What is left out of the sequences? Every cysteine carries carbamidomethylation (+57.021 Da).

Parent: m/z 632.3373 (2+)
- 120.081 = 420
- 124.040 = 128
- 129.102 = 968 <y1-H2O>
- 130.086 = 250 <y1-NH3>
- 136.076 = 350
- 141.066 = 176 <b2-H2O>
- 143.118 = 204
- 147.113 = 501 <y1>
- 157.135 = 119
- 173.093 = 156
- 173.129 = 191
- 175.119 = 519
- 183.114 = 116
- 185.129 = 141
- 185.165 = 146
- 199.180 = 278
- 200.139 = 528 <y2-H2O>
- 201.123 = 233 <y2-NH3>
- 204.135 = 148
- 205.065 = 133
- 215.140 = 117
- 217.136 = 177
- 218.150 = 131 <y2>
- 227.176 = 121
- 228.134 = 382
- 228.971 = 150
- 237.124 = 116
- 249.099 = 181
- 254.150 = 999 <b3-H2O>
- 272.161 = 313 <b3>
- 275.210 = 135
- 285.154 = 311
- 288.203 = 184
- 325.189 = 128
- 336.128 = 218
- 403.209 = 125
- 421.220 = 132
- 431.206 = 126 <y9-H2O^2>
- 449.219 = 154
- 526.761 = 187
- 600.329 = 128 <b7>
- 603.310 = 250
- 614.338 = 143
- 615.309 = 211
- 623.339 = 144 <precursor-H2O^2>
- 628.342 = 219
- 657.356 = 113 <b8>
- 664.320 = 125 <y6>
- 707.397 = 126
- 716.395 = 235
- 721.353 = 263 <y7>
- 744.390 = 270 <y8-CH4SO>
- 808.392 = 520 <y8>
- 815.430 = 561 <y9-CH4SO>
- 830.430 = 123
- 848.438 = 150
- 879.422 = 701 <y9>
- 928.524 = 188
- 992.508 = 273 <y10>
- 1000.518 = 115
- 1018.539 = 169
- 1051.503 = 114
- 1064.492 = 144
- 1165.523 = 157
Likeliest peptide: GTIIASGGM(+15.99)ELAK, probability 99%
Modifications: oxidation on M9; Chemical formula: C53H94N14O19S; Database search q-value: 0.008

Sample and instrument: Conditions of this sample: organism: Metallosphaera javensis and Candidatus Micrarchaeota ARM-1; material: whole cells; treatment: co-culture with symbiont ARM-1. Protease used: trypsin. Fragmentation by HCD; spectra measured on Orbitrap Exploris 480.